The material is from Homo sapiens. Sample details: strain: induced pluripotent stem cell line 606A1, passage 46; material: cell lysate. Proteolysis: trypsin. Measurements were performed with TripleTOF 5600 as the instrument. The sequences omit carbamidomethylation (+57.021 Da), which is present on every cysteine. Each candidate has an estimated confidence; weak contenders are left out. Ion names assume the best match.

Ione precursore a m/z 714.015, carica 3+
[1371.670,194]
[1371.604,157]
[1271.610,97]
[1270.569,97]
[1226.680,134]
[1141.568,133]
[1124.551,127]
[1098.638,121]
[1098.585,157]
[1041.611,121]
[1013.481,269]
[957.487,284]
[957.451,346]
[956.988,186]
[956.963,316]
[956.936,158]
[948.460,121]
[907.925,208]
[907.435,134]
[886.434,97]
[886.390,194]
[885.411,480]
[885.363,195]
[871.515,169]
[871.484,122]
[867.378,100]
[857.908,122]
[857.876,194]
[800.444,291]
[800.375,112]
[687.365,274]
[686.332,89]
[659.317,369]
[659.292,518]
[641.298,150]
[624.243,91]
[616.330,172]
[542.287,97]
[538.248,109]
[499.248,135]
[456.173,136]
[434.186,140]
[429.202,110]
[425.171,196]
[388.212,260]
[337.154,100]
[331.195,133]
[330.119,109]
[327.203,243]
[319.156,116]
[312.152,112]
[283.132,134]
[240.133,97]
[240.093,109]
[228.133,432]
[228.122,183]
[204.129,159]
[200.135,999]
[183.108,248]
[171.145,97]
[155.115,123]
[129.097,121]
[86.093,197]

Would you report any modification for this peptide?
No modifications to list.

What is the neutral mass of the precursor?
Computed: 2139.023 Da. Method: (m/z − 1.00728) × 3.

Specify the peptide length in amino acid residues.
19 residues in total.

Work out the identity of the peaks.
319.156  y3 +DGK
434.186  y4 +D
659.292  y6 +PQ
885.411  y8 +PE
1013.481  y9 +K
1141.568  y10 +Q
1270.569  y11 +E
686.332  y12^2 +T
800.375  y14^2 +DI
857.876  y15^2 +D
907.435  y16^2 +V
956.963  y17^2 +V
228.133  b2 +NI
327.203  b3 +V
641.298  y6-H2O
867.378  y8-H2O
948.460  y17-NH3^2
200.135  a2
456.173  internal PQDD

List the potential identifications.
NIVVDDITEQKPEPQDDGK
How sure: confident
Alternative assignments: none in contention

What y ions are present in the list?
y3, y4, y6, y8, y9, y10, y11, y12, y14, y15, y16 and y17.

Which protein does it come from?
Ribosomal biogenesis protein LAS1L (LAS1L, Q9Y4W2), residues 216 to 234.

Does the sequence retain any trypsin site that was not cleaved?
It has none.

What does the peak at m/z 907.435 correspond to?
The peak at m/z 907.435 is the ion y16^2, which here means the last 16 residues (VDDITEQKPEPQDDGK), charge 2+.